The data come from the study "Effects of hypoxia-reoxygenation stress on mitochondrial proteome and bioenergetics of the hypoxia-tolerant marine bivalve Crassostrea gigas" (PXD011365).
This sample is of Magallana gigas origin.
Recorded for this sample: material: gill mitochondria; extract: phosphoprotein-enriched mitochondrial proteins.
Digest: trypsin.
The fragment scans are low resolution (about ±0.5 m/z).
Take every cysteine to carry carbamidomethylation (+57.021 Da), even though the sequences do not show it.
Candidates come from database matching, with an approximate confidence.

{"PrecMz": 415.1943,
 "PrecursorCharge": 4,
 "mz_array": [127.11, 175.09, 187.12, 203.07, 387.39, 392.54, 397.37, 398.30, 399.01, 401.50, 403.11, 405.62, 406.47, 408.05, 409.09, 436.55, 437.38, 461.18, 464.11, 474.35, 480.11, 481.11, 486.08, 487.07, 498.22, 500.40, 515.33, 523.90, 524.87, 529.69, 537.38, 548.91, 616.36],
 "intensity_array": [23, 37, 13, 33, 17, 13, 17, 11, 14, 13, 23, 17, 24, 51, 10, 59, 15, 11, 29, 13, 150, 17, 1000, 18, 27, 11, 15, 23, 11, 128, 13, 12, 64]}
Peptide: AMFDHTVNMIADHR (high)
Monoisotopic mass: 1656.7501 Da | Precursor mass error: -1.2 ppm | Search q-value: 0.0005 | Measured neutral mass: 1656.748 Da
Ion assignments:
203.07,b(2)
480.11,y(4)-H2O or y(12)-H2O^3+
486.08,y(12)^3+
498.22,y(4)
529.69,y(13)^3+
616.36,b(11)^2+